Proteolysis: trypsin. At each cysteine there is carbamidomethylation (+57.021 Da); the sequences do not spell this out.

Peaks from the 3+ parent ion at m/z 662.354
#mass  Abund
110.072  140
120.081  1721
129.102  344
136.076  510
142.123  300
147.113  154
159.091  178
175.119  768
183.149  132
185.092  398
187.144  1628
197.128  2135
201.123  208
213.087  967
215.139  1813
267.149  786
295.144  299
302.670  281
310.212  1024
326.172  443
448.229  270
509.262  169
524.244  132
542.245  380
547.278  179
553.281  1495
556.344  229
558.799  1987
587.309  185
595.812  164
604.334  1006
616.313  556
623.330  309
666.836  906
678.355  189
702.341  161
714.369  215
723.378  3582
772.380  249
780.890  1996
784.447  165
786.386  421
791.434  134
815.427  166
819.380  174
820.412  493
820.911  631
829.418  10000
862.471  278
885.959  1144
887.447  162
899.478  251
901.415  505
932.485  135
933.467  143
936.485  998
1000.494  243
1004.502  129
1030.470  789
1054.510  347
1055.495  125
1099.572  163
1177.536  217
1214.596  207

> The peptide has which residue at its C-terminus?
R, that is, arginine.

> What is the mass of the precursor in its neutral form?
1984.040 Da, the result of (m/z minus 1.00728) times 3.

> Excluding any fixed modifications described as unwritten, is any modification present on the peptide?
None.

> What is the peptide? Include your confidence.
ITIPDLTDVNAIDRWSR, 99%

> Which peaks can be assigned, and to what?
175.119 → y1
448.229 → y3
604.334 → y4
302.670 → y4++
509.262 → y8++
558.799 → y9++
616.313 → y10++
666.836 → y11++
723.378 → y12++
780.890 → y13++
829.418 → y14++
553.281 → y14+++
885.959 → y15++
936.485 → y16++
215.139 → b2
587.309 → y4-NH3
1000.494 → y8-NH3
1099.572 → y9-NH3
1214.596 → y10-NH3
714.369 → y12-H2O++
772.380 → y13-NH3++
820.412 → y14-H2O++
820.911 → y14-NH3++
197.128 → b2-H2O
310.212 → b3-H2O
187.144 → a2
185.092 → PD-CO internal
213.087 → PD internal
326.172 → IPD internal
542.245 → PDLTD internal
159.091 → W immonium